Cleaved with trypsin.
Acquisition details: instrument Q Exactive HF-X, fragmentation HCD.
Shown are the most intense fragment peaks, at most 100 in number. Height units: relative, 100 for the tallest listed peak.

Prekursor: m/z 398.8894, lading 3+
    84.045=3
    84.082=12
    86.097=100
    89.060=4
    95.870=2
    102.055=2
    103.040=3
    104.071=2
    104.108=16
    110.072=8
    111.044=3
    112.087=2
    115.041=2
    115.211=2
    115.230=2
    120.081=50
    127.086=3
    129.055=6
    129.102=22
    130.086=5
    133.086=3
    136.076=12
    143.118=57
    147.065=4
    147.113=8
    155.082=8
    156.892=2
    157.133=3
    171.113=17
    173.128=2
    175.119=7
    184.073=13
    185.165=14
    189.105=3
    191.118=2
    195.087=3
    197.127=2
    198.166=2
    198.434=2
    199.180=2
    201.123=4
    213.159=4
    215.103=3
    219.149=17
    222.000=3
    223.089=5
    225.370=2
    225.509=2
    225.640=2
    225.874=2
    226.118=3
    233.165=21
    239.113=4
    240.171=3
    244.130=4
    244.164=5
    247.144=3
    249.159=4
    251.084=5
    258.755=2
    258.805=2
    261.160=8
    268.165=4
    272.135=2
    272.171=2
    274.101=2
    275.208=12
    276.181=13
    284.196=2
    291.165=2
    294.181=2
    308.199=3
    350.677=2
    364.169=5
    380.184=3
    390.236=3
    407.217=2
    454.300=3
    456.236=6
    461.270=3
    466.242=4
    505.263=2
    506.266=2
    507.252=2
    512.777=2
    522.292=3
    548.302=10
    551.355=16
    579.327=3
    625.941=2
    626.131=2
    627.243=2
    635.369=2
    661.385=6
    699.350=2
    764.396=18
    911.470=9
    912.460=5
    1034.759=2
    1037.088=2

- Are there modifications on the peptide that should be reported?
  No, none to report.

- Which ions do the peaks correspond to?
  147.113 y1 | 275.208 y2 | 390.236 y3 | 461.270 y4 | 548.302 y5 | 661.385 y6 | 764.396 y7 | 911.470 y8 | 456.236 y8^2 | 512.777 y9^2 | 171.113 b2 | 284.196 b3 | 129.102 y1-18 | 130.086 y1-17 | 143.118 a2 | 173.128 internal LS-28 | 185.165 internal VI-28 | 201.123 internal LS | 213.159 internal VI | 223.089 internal FC-28 | 233.165 internal IF-28 | 244.130 internal DK | 251.084 internal FC | 261.160 internal IF | 274.101 internal SAD | 364.169 internal IFC | 84.082 K-17 immonium | 86.097 L/I immonium | 120.081 F immonium

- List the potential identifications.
  AVIFCLSADKK
Estimated confidence: very high

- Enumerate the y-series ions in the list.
  y1, y2, y3, y4, y5, y6, y7, y8 and y9.

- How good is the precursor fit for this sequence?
  Calculated m/z: 398.8899; error: -1.2 ppm.

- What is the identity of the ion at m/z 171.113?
  m/z 171.113: b2, the first 2 residues (AV), charge 1+.

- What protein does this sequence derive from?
  Destrin (DSTN, P60981), residues 35 to 45.